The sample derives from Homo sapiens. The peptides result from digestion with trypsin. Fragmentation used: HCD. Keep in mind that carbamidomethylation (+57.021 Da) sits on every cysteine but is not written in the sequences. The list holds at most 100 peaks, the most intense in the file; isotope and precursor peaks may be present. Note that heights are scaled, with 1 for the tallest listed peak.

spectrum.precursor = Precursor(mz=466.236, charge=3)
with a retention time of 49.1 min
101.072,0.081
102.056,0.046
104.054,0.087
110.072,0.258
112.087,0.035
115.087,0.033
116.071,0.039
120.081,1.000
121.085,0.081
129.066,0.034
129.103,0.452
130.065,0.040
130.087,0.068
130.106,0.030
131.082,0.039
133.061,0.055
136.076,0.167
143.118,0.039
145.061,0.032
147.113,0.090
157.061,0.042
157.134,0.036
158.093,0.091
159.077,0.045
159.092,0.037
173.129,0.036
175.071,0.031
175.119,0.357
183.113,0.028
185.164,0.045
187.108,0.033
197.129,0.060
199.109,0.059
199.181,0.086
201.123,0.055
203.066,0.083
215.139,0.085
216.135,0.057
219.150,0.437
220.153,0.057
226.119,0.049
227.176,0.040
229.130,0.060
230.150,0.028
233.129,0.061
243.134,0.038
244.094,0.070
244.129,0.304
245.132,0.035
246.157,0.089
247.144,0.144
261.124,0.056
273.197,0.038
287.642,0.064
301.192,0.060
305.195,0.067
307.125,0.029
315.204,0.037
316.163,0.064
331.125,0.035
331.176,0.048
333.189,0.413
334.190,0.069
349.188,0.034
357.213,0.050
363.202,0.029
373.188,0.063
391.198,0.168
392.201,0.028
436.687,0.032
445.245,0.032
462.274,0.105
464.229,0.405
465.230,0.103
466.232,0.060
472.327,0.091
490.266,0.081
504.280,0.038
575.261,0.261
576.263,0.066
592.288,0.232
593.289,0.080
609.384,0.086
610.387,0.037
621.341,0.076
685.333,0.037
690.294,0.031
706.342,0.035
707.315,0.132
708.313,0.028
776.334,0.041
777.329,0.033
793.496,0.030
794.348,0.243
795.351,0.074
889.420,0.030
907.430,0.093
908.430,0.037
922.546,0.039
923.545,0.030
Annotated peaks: y1 +R 175.12 | y2 +A 246.16 | y3 +S 333.19 | y4 +M 464.23 | y5 +Q 592.29 | y6 +D 707.32 | y7 +S 794.35 | y8 +L 907.43 | b2 +FV 247.14 | b4 +SG 391.20 | b5 +V 490.27 | y1-NH3 158.09 | y5-NH3 575.26 | y5-H2O++ 287.64 | y6-NH3 690.29 | y7-H2O 776.33 | y8-H2O 889.42 | b3-H2O 316.16 | b4-H2O 373.19 | a2 219.15 | a4 363.20 | a5 462.27 | precursor+++ 466.23 | SA-CO internal 131.08 | SG internal 145.06 | SA internal 159.08 | LS-CO internal 173.13 | SD-CO internal 175.07 | LS-H2O internal 183.11 | VS internal 187.11 | LS internal 201.12 | SD internal 203.07 | VSG-H2O internal 226.12 | DQ internal 244.09 | VSG internal 244.13 | SDQ internal 331.13 | SGVL internal 357.21 | imm(Q) 101.07 | imm(M) 104.05 | imm(R-NH3) 112.09 | imm(F) 120.08 | imm(F) 13C 121.09 | a2 13C 220.15 | VSG internal 13C 245.13 | y3 13C 334.19 | b4 13C 392.20 | y4 13C 465.23 | y5-NH3 13C 576.26 | y5 13C 593.29 | y6 13C 708.31 | y7 13C 795.35 | y8 13C 908.43
Potential peptides:
1. FVSGVLSDQMSAR (near certain)
Monoisotopic mass: 1395.6816 Da
Matched intensity: 68%
Backbone bonds with an ion: 10 of 12
Protein match: Glucose-6-phosphate exchanger SLC37A4 (SLC37A4, O43826)
Residues: 65-77
Neutral mass: 1395.686 Da
Residues the ladder does not order: F1-V2, S3-G4